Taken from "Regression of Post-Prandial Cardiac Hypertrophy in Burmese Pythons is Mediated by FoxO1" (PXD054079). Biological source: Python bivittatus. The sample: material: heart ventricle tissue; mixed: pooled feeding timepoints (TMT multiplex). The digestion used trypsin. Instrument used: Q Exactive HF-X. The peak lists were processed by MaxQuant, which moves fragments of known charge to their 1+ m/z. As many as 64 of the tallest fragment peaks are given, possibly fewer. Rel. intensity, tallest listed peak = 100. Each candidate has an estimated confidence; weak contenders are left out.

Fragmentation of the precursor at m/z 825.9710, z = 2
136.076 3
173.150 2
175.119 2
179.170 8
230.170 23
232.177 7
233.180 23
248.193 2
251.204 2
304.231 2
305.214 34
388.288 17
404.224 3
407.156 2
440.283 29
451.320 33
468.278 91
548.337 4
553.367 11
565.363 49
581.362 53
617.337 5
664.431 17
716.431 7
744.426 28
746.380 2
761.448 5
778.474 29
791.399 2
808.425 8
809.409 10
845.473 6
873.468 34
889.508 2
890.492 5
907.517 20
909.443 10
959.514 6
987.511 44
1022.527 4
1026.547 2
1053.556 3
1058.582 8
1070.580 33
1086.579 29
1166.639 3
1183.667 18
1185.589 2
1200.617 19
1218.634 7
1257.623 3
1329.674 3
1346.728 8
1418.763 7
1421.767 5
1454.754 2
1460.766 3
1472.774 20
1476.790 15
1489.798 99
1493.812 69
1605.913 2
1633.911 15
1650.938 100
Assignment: [TMTpro]-YIYENVNK[TMTpro] [99%]
Modifications: a TMTpro tag on the N-terminus and a TMTpro tag on K8
Molecular formula: C64[13C]14H121N13[15N]4O21
Calculated monoisotopic mass: 1649.9274 Da
Mass error: +0.0 ppm
Bond coverage: 7 of 7
Labelled peaks:
  136.076 Y immonium
  305.214 cleaved tag
  407.156 int YEN
  440.283 a1
  451.320 y1
  468.278 b1
  548.337 y2-NH3
  553.367 a2
  565.363 y2
  581.362 b2
  664.431 y3
  716.431 a3
  744.426 b3
  761.448 y4-NH3
  778.474 y4
  845.473 a4
  873.468 b4
  889.508 y5-H2O
  890.492 y5-NH3
  907.517 y5
  959.514 a5
  987.511 b5
  1053.556 y6-NH3
  1058.582 a6
  1070.580 y6
  1086.579 b6
  1166.639 y7-NH3
  1183.667 y7
  1200.617 b7
  1650.938 precursor